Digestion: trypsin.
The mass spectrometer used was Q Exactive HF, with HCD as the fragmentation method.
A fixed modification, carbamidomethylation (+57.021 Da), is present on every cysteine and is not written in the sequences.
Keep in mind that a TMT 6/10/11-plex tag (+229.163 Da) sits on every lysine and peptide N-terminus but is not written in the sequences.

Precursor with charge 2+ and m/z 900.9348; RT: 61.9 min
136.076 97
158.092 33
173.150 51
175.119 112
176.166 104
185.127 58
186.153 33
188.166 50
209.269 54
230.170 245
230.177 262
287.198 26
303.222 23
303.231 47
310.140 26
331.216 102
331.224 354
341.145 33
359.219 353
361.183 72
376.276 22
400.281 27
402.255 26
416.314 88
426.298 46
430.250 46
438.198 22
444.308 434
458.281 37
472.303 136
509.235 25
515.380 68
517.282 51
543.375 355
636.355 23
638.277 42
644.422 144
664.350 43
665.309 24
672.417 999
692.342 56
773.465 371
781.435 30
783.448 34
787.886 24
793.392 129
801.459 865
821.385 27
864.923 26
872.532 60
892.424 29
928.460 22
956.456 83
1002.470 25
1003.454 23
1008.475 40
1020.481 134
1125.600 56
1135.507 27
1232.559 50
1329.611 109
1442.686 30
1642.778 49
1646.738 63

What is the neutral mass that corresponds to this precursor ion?
That works out to 1799.855 Da: (m/z − 1.00728) × 2.

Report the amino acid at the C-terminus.
R, that is, arginine.

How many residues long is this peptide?
A total of 13 residues.

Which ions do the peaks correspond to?
175.12 -> y1 +R | 361.18 -> y3 +GE | 1008.48 -> y8 | 430.25 -> b2 +EA | 517.28 -> b3 +S | 664.35 -> b4 +F | 793.39 -> b5 +E | 956.46 -> b6 +Y | 158.09 -> y1-NH3 | 331.22 -> a1 | 402.26 -> a2 | 636.36 -> a4 | 928.46 -> a6 | 892.42 -> precursor-NH3^2 | 136.08 -> immonium Y | 230.17 -> tag ion

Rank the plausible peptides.
EASFEYLQNEGER 0.99

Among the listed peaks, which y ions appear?
y1, y3 and y8.

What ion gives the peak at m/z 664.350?
m/z 664.350 is labelled b4, which refers to the first 4 residues (EASF), charge 1+.

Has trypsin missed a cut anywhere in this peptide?
No site was missed.